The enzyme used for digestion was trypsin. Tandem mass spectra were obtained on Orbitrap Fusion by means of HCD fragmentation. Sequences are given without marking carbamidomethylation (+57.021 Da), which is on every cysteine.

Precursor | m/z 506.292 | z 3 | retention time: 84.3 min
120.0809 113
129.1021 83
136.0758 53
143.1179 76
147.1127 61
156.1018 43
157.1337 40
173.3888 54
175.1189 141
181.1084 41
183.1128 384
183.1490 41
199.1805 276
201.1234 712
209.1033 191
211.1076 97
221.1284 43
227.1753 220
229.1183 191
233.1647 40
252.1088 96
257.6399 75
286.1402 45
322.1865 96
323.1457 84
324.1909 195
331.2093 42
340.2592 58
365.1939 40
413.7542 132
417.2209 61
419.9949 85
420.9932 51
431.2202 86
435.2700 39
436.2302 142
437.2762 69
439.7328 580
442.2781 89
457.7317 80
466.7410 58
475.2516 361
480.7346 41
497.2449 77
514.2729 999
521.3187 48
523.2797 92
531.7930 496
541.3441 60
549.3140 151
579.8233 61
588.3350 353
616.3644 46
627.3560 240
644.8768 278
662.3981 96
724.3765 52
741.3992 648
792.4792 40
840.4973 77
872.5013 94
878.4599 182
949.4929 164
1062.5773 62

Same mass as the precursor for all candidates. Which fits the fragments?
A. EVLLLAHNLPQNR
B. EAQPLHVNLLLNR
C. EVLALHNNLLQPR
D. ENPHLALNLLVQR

A, which is EVLLLAHNLPQNR.

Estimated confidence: 99%
Peak assignments:
y1	175.12
internal AH-CO	181.11
internal LL-CO	199.18
a2	201.12
internal AH	209.10
b2-H2O	211.11
internal LL	227.18
b2	229.12
internal HN	252.11
y4++	257.64
internal LAH	322.19
internal AHN	323.15
b3-H2O	324.19
internal LLL	340.26
internal HNL	365.19
y3	417.22
y7-NH3++	431.22
internal LLAH	435.27
internal LAHN	436.23
b4-H2O	437.28
y7++	439.73
y8-NH3++	466.74
y8++	475.25
y4-NH3	497.24
y4	514.27
y9-NH3++	523.28
y9++	531.79
y10-NH3++	579.82
y10++	588.34
y5	627.36
y11++	644.88
y6-NH3	724.38
y6	741.40
b8-H2O	872.50
y7	878.46
y8	949.49
y9	1062.58